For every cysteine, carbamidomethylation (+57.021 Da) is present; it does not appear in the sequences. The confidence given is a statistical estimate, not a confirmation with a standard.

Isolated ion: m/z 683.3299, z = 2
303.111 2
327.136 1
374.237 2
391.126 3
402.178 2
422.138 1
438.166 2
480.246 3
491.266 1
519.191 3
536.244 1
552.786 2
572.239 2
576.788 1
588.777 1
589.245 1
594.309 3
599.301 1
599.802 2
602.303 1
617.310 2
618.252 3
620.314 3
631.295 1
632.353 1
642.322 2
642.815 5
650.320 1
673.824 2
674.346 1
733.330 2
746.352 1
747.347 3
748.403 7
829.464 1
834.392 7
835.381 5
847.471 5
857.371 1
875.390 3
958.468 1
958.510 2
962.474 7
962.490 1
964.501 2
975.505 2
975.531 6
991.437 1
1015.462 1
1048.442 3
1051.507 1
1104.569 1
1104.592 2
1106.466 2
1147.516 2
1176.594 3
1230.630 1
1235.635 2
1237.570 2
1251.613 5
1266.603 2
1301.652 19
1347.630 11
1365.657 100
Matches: {"NM(ox)EQVKEACIK": "firm, 99%"}
Elemental formula: C55H96N16O20S2
Calculated mass: 1364.6428 Da
Intensity explained: 56%
Backbone bonds with an ion: 8 of 10
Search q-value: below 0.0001
Protein: DUF47 domain-containing protein (D1631_14760, A0A3M7LBC6)
Position in protein: 142-152
Species: Chryseobacterium nematophagum
Measured neutral mass: 1364.645 Da
Identified fragments: y4 at 491.266 | y5 +E at 620.314 | y6 +K at 748.403 | y7 +V at 847.471 | y8 +Q at 975.531 | y9 +E at 1104.569 | y9++ at 552.786 | y10 +M(ox) at 1251.613 | b3 +NM(ox)E at 391.126 | b4 +Q at 519.191 | b5 +V at 618.252 | b6 +K at 746.352 | b7 +E at 875.390 | b9 +AC at 1106.466 | y5-H2O at 602.303 | y7-H2O at 829.464 | y8-NH3 at 958.510 | y10-H2O++ at 617.310 | b7-H2O at 857.371 | precursor at 1365.657

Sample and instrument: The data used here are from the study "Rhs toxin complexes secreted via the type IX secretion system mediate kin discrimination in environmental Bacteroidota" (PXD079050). organism=Chryseobacterium nematophagum. Recorded for this sample: material: culture supernatant (secreted proteins); time: overnight culture; extract: TCA precipitation. Proteolytic enzyme: trypsin. MS instrument: timsTOF HT.